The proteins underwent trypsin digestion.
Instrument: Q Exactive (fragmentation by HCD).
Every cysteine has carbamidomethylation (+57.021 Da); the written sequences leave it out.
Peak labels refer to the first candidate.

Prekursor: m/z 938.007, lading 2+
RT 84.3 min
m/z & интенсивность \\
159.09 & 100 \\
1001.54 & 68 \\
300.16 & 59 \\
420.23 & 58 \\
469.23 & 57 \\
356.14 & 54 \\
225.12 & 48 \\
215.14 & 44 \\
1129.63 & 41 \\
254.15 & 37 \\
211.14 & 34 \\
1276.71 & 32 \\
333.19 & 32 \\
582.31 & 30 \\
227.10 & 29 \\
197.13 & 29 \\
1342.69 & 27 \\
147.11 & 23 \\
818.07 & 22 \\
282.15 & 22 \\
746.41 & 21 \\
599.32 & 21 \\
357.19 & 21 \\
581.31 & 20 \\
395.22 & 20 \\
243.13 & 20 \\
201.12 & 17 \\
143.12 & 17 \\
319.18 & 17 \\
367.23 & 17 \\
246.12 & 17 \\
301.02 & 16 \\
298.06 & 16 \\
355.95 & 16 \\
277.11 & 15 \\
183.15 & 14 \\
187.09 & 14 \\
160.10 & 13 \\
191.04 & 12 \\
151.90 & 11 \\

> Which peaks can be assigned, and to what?
147.11,y1
333.19,y2
420.23,y3
1001.54,y8
1129.63,y9
1276.71,y10
243.13,b2
300.16,b3
599.32,b5
1342.69,b11
225.12,b2-H2O
282.15,b3-H2O
395.22,b4-H2O
581.31,b5-H2O
215.14,a2
201.12,internal-IS
227.10,internal-PE
356.14,internal-PEE
357.19,internal-GLW
469.23,internal-PEEL
159.09,imm W

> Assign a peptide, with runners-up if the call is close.
EIGLWFKPEELISWK
Confidence in the match: 99%

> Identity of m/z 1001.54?
m/z 1001.54 is due to y8, that is, the last 8 residues (PEELISWK), charge 1+.

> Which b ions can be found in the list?
b2, b3, b5 and b11.

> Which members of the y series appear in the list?
y1, y2, y3, y8, y9 and y10.